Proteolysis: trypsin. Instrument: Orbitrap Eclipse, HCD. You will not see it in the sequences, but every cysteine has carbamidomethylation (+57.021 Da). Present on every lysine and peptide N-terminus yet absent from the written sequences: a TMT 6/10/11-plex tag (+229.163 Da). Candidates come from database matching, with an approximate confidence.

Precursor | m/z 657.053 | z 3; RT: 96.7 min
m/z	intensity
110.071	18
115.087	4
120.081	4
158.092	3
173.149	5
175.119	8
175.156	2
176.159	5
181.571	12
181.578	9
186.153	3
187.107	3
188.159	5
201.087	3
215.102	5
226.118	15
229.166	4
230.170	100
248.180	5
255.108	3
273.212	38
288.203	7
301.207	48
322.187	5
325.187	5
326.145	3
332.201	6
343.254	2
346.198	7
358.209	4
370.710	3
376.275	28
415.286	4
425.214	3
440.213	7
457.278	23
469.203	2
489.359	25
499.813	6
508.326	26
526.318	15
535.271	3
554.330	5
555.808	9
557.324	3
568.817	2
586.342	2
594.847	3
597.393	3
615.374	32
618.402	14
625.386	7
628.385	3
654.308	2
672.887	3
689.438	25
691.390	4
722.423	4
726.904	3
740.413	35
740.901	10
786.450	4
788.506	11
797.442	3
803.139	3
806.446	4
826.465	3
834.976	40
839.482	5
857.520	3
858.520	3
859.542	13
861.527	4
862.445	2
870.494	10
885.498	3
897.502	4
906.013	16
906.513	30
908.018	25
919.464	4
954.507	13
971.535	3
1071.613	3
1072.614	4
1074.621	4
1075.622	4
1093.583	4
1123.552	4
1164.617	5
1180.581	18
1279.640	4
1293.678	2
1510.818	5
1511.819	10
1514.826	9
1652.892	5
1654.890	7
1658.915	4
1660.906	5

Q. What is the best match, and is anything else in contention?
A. APQVDVDRAVAELK (99%)

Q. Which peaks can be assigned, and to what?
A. int. VD-CO = 187.107 | int. AE = 201.087 | int. VD = 215.102 | int. PQ = 226.118 | whole tag = 230.170 | a1 = 273.212 | b1 = 301.207 | int. PQV = 325.187 | y1 = 376.275 | int. PQVD = 440.213 | y2 = 489.359 | y7-NH3 2+ = 499.813 | y7 2+ = 508.326 | b3 = 526.318 | b8 2+ = 555.808 | y8-NH3 2+ = 557.324 | a4 = 597.393 | y9 2+ = 615.374 | y3 = 618.402 | b4 = 625.386 | int. PQVDVD = 654.308 | y10 2+ = 672.887 | y4 = 689.438 | y11 2+ = 722.423 | b5 = 740.413 | b12 2+ = 740.901 | y12 2+ = 786.450 | y5 = 788.506 | b13 2+ = 797.442 | y13-NH3 2+ = 826.465 | y13 2+ = 834.976 | b6 = 839.482 | y6 = 859.542 | b7 = 954.507 | b8-NH3 = 1093.583 | b9-NH3 = 1164.617
Probably mixed in: EVPHVGGFGCTLAELR (3+, m/z 657.68): y1 = 175.119 | y2 = 288.203 | y7 = 862.445 | y8 = 919.464 | y10 = 1123.552 | y11 = 1180.581 | y12 = 1279.640